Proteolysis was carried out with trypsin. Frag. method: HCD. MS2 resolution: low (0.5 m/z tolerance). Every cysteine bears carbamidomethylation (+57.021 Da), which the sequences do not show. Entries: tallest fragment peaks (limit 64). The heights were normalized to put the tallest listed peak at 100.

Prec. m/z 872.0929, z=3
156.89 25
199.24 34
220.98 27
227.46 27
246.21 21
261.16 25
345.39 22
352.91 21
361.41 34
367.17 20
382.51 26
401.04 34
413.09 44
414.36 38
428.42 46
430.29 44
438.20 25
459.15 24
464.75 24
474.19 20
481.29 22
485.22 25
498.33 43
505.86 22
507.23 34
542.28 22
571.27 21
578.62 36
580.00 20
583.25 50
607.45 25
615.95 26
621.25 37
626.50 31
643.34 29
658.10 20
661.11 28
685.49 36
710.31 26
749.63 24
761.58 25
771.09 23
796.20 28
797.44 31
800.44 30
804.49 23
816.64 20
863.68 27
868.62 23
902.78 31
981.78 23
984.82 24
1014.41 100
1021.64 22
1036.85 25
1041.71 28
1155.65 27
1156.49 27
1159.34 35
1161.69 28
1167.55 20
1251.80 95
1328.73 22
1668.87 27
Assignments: none
Peptide: unknown
Measured neutral mass: 2613.257 Da